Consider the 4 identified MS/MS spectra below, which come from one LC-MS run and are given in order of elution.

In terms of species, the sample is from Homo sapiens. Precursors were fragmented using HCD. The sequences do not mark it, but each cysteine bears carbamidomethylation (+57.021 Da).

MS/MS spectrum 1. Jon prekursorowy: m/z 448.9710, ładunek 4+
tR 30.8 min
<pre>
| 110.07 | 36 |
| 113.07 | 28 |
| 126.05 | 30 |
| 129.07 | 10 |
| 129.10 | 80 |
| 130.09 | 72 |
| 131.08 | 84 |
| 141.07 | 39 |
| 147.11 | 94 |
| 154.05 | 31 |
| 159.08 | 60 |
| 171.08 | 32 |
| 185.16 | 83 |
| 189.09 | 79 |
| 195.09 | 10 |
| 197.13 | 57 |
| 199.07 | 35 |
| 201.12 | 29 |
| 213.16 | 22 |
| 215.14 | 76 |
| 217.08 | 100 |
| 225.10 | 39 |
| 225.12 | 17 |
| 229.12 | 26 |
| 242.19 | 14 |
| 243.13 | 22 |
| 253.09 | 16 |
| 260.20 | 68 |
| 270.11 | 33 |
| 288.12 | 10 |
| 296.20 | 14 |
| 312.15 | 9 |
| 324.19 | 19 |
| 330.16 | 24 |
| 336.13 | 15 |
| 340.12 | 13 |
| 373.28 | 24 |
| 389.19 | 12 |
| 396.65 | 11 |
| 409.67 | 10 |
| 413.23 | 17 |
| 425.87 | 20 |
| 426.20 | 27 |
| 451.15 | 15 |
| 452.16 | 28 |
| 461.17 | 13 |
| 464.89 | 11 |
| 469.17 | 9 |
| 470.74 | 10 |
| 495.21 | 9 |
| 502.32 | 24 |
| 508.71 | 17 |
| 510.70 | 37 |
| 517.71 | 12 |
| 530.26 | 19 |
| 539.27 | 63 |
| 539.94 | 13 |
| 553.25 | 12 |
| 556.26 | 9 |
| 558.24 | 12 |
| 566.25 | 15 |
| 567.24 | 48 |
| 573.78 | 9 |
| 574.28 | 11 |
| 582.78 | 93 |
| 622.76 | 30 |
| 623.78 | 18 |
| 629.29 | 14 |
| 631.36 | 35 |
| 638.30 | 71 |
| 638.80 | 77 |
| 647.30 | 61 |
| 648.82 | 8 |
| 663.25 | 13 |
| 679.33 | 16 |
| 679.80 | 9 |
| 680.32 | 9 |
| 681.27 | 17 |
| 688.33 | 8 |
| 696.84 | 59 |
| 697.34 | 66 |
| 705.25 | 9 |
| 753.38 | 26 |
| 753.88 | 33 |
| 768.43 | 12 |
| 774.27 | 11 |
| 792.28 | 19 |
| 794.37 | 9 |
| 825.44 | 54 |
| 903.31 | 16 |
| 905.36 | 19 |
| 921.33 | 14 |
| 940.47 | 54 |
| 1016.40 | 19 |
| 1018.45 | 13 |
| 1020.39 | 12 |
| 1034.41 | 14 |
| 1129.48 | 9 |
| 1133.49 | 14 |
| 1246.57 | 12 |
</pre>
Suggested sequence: ASELVESHDGHEEIIK
Conf.: confident, 99%
Modified residues: none
Molecular formula: C76H121N21O29
Share of listed intensity explained: 69%
Bond coverage: 13 of 15
Organism: Homo sapiens
Residues whose order the peaks leave open: A1-S2, G10-H11
Interpreted peaks:
imm(H): 110.07
y1-H2O: 129.10
y1-NH3: 130.09
a2: 131.08
b2-H2O: 141.07
y1: 147.11
b2: 159.08
int. LV-CO: 185.16
int. SE-CO: 189.09
int. GH: 195.09
int. SE-H2O: 199.07
int. VE-CO: 201.12
int. LV: 213.16
int. EL-CO: 215.14
int. SE: 217.08
int. SH: 225.10
int. EL-H2O: 225.12
int. VE: 229.12
y2-H2O: 242.19
int. EL: 243.13
int. HD: 253.09
y2: 260.20
b3-H2O: 270.11
b3: 288.12
int. SEL-H2O: 312.15
int. SEL: 330.16
int. SHD: 340.12
y3: 373.28
y7 2+: 413.23
y12 3+: 464.89
int. ESHD: 469.17
y8 2+: 470.74
y4: 502.32
y9-H2O 2+: 530.26
y9 2+: 539.27
y10-H2O 2+: 573.78
y10-H2O 2+ isotope: 574.28
y10 2+: 582.78
y5: 631.36
y11-H2O 2+: 638.30
y11-H2O 2+ isotope: 638.80
y11 2+: 647.30
y12-NH3 2+: 688.33
y12 2+: 696.84
y12 2+ isotope: 697.34
y13 2+: 753.38
y13 2+ isotope: 753.88
y7: 825.44
y8: 940.47

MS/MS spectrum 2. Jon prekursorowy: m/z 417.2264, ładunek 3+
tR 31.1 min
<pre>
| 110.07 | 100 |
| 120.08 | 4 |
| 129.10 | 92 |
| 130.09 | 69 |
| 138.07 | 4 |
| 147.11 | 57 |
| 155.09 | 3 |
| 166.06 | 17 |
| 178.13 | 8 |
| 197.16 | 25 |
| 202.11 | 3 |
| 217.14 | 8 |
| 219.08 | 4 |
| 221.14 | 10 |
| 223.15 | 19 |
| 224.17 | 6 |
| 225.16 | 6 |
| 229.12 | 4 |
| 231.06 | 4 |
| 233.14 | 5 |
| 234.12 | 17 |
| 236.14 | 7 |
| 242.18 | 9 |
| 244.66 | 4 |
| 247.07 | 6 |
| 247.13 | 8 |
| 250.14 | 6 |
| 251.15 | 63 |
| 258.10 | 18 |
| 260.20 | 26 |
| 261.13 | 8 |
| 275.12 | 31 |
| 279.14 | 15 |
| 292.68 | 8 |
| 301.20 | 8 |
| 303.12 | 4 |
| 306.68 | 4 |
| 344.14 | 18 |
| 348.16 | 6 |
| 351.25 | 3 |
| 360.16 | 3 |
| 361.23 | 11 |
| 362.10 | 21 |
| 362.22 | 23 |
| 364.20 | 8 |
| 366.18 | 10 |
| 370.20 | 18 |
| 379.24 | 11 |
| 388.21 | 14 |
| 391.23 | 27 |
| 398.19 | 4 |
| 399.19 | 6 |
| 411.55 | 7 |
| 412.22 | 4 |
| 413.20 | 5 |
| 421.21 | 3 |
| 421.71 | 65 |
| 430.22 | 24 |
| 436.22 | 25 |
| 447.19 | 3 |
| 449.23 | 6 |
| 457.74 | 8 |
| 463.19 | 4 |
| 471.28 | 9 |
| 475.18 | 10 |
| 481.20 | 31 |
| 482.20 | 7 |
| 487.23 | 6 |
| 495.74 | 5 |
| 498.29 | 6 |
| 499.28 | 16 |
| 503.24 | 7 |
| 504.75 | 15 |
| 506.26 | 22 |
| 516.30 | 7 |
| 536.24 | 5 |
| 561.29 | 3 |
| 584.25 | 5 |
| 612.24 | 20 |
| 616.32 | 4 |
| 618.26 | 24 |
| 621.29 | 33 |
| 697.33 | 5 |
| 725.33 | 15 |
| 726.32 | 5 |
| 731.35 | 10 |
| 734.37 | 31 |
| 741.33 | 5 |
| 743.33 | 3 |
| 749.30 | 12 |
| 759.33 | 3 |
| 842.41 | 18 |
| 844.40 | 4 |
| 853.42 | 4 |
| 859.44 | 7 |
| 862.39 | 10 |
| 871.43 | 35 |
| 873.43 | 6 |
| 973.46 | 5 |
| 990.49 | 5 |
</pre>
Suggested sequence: KIHHLDDMLK
Conf.: confident, 99%
Modified residues: none
Molecular formula: C55H92N16O15S
Share of listed intensity explained: 73%
Bond coverage: 9 of 9
Organism: Homo sapiens
Residues whose order the peaks leave open: none
Interpreted peaks:
imm(H): 110.07
y1-H2O: 129.10
y1-NH3: 130.09
y1: 147.11
int. DM-CO: 219.08
int. IH-CO: 223.15
b2-H2O: 224.17
b2-NH3: 225.16
int. LD: 229.12
int. DD: 231.06
b2: 242.18
int. DM: 247.07
int. HH-CO: 247.13
b4-NH3 2+: 250.14
int. IH: 251.15
y2: 260.20
int. HH: 275.12
b5-NH3 2+: 306.68
int. LDD: 344.14
a3: 351.25
int. DML: 360.16
b3-H2O: 361.23
int. DDM: 362.10
b3-NH3: 362.22
b6-NH3 2+: 364.20
int. HLD: 366.18
b3: 379.24
int. IHH: 388.21
y3: 391.23
p-NH3 3+: 411.55
b7-H2O 2+: 421.21
b7-NH3 2+: 421.71
b7 2+: 430.22
y7 2+: 436.22
int. LDDM: 475.18
int. HLDD: 481.20
b8-NH3 2+: 487.23
b8 2+: 495.74
b4-H2O: 498.29
b4-NH3: 499.28
int. HHLD: 503.24
y8 2+: 504.75
y4: 506.26
b4: 516.30
y9 2+: 561.29
y5: 621.29
y6: 734.37
b7-NH3: 842.41
y7-H2O: 853.42
b7: 859.44
y7: 871.43
b8-NH3: 973.46
b8: 990.49

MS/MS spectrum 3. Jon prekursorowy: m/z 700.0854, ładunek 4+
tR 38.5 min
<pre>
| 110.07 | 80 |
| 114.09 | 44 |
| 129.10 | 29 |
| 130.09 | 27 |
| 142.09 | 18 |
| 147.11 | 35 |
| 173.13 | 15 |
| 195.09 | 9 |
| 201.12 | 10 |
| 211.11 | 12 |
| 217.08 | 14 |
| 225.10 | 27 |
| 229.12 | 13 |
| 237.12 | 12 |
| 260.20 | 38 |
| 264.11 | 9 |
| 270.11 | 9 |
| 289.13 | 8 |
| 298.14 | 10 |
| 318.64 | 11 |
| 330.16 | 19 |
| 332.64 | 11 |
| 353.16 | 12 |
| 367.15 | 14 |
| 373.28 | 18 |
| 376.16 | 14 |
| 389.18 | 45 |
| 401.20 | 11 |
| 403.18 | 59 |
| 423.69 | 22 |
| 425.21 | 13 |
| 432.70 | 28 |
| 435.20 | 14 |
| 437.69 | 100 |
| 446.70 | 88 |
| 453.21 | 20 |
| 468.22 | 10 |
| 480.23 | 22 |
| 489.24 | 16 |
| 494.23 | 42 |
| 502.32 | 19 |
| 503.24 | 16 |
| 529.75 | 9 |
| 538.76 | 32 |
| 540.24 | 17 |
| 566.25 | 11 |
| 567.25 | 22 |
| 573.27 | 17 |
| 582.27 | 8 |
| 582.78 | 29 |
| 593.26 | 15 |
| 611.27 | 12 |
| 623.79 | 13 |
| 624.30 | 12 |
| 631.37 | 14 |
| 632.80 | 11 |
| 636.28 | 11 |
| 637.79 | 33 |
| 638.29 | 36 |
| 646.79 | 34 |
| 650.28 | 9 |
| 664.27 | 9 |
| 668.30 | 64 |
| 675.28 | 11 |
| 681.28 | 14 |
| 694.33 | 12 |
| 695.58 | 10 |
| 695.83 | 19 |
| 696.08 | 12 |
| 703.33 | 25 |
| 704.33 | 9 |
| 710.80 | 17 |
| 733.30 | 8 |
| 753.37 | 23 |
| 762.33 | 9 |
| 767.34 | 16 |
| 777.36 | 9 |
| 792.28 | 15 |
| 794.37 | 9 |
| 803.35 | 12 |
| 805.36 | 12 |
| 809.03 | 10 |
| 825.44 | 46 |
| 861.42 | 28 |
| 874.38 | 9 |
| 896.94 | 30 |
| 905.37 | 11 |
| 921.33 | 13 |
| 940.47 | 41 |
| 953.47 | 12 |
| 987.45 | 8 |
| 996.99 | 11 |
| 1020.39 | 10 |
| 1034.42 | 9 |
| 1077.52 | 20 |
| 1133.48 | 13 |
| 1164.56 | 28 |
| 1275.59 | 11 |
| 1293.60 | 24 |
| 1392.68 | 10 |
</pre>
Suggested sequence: (ac)-VSSHSAGHSLASELVESHDGHEEIIK
Conf.: confident, 99%
Modified residues: acetylation on the N-terminus
Molecular formula: C118H185N35O44
Share of listed intensity explained: 73%
Bond coverage: 22 of 25
Organism: Homo sapiens
Residues whose order the peaks leave open: S3-S5, G20-H21
Interpreted peaks:
imm(H): 110.07
a1: 114.09
y1-H2O: 129.10
y1-NH3: 130.09
b1: 142.09
y1: 147.11
int. GH: 195.09
a2: 201.12
b2-H2O: 211.11
int. SE: 217.08
int. SH: 225.10
b2: 229.12
y2: 260.20
int. SEL: 330.16
int. HSAG: 353.16
y3: 373.28
int. LASE: 401.20
b8 2+: 403.18
b4-H2O: 435.20
b9-H2O 2+: 437.69
b9 2+: 446.70
b10-H2O 2+: 494.23
y4: 502.32
b10 2+: 503.24
b11-H2O 2+: 529.75
b11 2+: 538.76
b5: 540.24
b12-H2O 2+: 573.27
b12 2+: 582.27
y10 2+: 582.78
b6-H2O: 593.26
b6: 611.27
y5: 631.37
b13-H2O 2+: 637.79
b13-H2O 2+ isotope: 638.29
b13 2+: 646.79
b7-H2O: 650.28
b7: 668.30
b14-H2O 2+: 694.33
p-H2O 4+: 695.58
p-NH3 4+: 695.83
p-NH3 4+ isotope: 696.08
b14 2+: 703.33
y13 2+: 753.37
a8: 777.36
b8: 805.36
b23 3+: 809.03
y7: 825.44
y15 2+: 861.42
b9-H2O: 874.38
y16 2+: 896.94
y8: 940.47
y17 2+: 953.47
y18 2+: 996.99
y9: 1077.52
y10: 1164.56
y11-H2O: 1275.59
y11: 1293.60
y12: 1392.68

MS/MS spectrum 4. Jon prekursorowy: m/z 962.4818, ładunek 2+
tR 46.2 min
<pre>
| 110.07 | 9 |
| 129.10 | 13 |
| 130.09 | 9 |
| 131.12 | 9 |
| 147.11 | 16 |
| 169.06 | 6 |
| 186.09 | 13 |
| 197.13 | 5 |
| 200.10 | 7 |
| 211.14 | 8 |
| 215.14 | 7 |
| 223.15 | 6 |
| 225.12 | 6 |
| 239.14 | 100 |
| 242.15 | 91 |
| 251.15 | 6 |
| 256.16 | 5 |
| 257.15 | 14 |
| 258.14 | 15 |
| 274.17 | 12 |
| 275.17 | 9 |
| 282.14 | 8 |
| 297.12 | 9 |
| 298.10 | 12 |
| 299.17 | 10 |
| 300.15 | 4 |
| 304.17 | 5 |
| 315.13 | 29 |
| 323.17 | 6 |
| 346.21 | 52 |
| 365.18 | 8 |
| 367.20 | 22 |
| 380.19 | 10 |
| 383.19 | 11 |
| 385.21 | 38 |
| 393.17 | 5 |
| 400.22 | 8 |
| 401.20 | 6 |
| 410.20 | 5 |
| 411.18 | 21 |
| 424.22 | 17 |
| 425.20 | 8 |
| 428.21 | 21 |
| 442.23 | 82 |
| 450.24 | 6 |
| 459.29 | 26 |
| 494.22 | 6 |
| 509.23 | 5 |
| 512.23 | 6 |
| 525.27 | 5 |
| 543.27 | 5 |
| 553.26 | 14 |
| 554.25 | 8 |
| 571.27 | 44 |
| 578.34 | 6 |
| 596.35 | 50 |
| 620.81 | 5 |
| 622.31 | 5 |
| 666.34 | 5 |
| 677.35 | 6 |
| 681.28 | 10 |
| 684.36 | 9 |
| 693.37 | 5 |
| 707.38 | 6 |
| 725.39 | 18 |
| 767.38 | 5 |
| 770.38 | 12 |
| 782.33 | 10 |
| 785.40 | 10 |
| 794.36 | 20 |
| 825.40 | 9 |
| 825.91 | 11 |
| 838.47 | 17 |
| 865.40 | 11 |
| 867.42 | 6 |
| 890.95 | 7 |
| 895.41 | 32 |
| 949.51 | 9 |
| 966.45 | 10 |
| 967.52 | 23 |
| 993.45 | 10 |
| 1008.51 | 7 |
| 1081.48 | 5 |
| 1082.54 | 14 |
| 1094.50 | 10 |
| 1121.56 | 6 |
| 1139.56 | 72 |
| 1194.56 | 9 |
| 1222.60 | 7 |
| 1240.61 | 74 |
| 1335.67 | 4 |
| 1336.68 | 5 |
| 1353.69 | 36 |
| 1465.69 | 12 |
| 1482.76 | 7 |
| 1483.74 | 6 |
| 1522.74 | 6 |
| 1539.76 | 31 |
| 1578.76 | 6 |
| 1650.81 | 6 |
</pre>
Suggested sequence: (ac)-TLQGELTGDELEHIAQK
Conf.: confident, 99%
Modified residues: acetylation on the N-terminus
Molecular formula: C82H134N22O31
Share of listed intensity explained: 77%
Bond coverage: 16 of 16
Organism: Homo sapiens
Residues whose order the peaks leave open: none
Interpreted peaks:
imm(H): 110.07
y1-H2O: 129.10
y1-NH3: 130.09
y1: 147.11
int. QG: 186.09
int. LT-H2O: 197.13
int. AQ: 200.10
int. LT: 215.14
int. HI-CO: 223.15
b2-H2O: 239.14
int. LQ: 242.15
int. HI: 251.15
b2: 257.15
y2-NH3: 258.14
y2: 275.17
int. GEL-H2O: 282.14
int. QGE-H2O: 297.12
int. LQG: 299.17
int. GEL: 300.15
int. QGE: 315.13
y3: 346.21
b3-H2O: 367.20
int. LEH: 380.19
b3: 385.21
int. GELT: 401.20
b4-H2O: 424.22
b4-NH3: 425.20
int. LQGE: 428.21
b4: 442.23
int. HIAQ: 450.24
y4: 459.29
int. ELEH: 509.23
a5: 543.27
b5-H2O: 553.26
b5: 571.27
y5: 596.35
y11 2+: 620.81
b6-H2O: 666.34
y12 2+: 677.35
y6-H2O: 707.38
y6: 725.39
y14 2+: 770.38
b7: 785.40
b15 2+: 825.40
b15 2+ isotope: 825.91
y7: 838.47
y16 2+: 890.95
y8-H2O: 949.51
y8: 967.52
y9: 1082.54
y10-H2O: 1121.56
y10: 1139.56
y11-H2O: 1222.60
y11: 1240.61
y12: 1353.69
b13: 1465.69
y14-NH3: 1522.74
y14: 1539.76
b14: 1578.76